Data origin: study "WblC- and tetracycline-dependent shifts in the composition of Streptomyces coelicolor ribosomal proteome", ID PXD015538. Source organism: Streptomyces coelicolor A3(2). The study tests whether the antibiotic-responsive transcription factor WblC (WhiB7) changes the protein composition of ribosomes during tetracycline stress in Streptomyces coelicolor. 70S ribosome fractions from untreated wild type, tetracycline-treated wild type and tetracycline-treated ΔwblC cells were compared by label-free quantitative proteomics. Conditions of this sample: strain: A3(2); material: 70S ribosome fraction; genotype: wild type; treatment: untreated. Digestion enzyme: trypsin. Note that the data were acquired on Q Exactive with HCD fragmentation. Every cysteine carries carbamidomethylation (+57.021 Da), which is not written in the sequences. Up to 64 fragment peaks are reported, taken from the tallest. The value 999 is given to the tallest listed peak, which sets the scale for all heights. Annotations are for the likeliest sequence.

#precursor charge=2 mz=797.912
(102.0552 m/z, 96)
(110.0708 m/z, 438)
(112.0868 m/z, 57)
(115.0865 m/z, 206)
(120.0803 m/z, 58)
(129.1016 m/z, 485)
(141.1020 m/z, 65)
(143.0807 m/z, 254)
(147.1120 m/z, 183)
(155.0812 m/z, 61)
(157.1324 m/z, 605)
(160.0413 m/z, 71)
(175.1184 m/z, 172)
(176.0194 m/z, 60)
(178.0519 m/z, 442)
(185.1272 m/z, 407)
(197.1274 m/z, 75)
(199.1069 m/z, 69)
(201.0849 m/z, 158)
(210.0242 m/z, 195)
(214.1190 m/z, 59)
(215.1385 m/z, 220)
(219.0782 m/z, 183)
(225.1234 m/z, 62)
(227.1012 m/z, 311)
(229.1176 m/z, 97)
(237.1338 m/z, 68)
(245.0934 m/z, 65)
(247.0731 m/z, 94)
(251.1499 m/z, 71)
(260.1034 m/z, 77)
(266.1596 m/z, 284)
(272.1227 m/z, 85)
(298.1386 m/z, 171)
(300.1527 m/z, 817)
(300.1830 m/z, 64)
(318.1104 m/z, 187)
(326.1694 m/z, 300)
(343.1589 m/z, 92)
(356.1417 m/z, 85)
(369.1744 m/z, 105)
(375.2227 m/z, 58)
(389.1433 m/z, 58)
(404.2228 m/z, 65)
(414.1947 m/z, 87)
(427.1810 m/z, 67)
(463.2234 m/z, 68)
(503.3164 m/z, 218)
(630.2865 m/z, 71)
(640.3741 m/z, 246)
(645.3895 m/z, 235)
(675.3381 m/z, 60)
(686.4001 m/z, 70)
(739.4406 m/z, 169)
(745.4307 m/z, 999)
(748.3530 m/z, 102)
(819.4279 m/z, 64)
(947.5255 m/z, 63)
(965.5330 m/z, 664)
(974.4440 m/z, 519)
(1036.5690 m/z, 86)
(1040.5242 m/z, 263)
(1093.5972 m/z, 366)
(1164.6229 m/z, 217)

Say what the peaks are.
[(147.1120, "y(1)"), (375.2227, "y(3)"), (503.3164, "y(4)"), (640.3741, "y(5)"), (739.4406, "y(6)"), (965.5330, "y(8)"), (1036.5690, "y(9)"), (1093.5972, "y(10)"), (1164.6229, "y(11)"), (185.1272, "b(2)"), (300.1527, "b(3)"), (630.2865, "b(7)"), (129.1016, "y(1)-H2O"), (947.5255, "y(8)-H2O"), (157.1324, "a(2)"), (260.1034, "internal MAG"), (298.1386, "internal APE"), (318.1104, "internal DMA"), (326.1694, "internal PEV"), (463.2234, "internal PEVH"), (102.0552, "E immonium"), (110.0708, "H immonium")]

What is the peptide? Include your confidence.
ALDMAGAPEVHKLDK (prob. 99%)

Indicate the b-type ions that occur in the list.
b2, b3 and b7.

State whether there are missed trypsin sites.
The chain stayed uncut after K12, which makes 1.

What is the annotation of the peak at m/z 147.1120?
m/z: 147.1120 | Ion: y(1) | Description: the last residue (K), charge 1+

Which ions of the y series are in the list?
y1, y3, y4, y5, y6, y8, y9, y10 and y11.